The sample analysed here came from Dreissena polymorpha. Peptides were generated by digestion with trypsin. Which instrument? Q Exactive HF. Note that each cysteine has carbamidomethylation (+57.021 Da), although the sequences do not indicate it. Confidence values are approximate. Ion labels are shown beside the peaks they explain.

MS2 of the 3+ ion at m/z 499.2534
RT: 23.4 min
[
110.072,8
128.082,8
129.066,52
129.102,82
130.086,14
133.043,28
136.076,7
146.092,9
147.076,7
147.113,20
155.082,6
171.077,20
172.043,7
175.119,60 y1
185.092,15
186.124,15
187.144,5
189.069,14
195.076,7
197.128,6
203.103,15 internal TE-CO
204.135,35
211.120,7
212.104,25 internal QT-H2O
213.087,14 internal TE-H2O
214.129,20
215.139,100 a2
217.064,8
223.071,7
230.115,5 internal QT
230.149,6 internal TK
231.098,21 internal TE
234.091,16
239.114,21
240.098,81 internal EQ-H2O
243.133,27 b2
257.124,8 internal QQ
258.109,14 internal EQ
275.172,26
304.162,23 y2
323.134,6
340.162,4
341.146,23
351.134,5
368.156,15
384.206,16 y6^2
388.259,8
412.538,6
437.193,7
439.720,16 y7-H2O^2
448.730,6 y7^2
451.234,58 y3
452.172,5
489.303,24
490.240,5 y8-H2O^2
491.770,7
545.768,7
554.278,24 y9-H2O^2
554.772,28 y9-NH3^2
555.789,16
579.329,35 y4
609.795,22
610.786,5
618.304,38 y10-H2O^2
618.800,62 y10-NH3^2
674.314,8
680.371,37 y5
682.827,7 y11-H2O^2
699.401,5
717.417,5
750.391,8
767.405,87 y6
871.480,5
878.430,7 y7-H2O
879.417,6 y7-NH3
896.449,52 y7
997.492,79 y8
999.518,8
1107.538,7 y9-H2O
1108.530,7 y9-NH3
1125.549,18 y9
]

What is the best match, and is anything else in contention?
IEQQTESTKFER 99%

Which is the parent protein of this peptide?
EF-hand domain-containing protein (DPMN_123039, A0A9D4GTP7), residues 151 to 162.

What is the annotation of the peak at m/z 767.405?
The signal at m/z 767.405 corresponds to y6, namely the last 6 residues (STKFER), charge 1+.